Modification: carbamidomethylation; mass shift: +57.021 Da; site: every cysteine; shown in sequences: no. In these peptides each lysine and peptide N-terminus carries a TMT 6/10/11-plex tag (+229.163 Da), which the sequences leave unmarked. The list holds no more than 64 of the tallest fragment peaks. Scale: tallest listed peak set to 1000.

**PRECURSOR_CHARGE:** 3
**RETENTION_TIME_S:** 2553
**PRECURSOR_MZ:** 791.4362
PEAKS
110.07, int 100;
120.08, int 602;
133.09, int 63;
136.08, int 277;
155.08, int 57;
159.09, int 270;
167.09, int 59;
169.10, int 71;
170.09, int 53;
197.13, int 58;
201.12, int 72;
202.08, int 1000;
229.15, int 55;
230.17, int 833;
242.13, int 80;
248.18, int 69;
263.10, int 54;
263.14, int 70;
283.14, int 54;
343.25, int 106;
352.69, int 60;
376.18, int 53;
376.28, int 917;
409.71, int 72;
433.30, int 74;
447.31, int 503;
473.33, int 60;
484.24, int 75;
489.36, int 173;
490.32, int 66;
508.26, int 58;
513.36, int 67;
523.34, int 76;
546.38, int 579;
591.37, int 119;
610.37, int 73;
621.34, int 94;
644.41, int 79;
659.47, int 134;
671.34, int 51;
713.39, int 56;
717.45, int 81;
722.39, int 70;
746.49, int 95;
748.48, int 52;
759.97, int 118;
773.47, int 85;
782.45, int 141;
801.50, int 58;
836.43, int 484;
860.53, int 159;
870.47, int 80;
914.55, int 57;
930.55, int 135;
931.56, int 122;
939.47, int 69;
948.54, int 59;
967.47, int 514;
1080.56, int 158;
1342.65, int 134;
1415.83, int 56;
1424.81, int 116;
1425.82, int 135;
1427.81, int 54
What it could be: {"YDITNMIFDVANSIVAK": "99%"}
Modified residues: only the fixed ones
Intensity explained: 58%
Bond coverage: 14 of 16
Observed mass: 2371.287 Da
Order not fixed by the main ion series: Y1-D2, F8-D9
Ion assignments: F immonium 120.08, Y immonium 136.08, int. SI 201.12, whole tag 230.17, int. FD 263.10, int. IFD 376.18, y1 376.28, y2 447.31, b2 508.26, y3 546.38, b3 621.34, y4 659.47, b4 722.39, y5 746.49, b5 836.43, y6 860.53, y7-NH3 914.55, y7 931.56, a6 939.47, b6 967.47, b7 1080.56, b9 1342.65

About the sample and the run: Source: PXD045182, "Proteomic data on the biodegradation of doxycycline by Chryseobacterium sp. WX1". The origin of the sample is Chryseobacterium sp. P567. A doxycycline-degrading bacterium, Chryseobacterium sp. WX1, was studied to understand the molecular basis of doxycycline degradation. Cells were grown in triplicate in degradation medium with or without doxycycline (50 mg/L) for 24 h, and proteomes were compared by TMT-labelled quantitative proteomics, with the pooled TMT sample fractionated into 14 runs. Conditions of this sample: strain: WX1; material: cells; time: 24 h; medium: doxycycline degradation medium. Proteins were proteolysed with trypsin. Instrument used: Orbitrap Exploris 480. Fragmentation used: HCD.